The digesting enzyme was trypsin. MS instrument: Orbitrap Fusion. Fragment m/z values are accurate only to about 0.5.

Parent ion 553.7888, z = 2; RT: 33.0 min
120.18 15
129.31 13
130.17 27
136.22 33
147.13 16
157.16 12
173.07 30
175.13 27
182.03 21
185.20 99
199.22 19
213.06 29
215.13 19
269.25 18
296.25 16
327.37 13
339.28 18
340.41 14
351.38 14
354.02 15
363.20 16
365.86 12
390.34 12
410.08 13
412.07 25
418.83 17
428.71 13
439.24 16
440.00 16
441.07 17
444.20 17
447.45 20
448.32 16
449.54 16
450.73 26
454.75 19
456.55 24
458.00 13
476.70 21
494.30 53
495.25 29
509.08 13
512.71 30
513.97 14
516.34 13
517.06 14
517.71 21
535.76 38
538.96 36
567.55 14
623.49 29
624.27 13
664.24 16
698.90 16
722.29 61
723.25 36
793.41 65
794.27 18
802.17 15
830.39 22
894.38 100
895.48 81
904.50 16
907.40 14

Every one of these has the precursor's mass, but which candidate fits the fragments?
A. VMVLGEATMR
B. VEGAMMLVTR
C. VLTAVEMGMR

Best fit: C
How many b and y ions match? 2 for A, 2 for B and 9 for C.

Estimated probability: 99%
Peaks accounted for: y8+ at 894.38 | a2+ at 185.20 | y7+ at 793.41 | y6+ at 722.29 | y4+ at 494.30 | y6+ isotope at 723.25 | b2+ at 213.06 | y1+ at 175.13 | y7+ isotope at 794.27 | b3-H2O+ at 296.25 | y3+ at 363.20 | y1-H2O+ at 157.16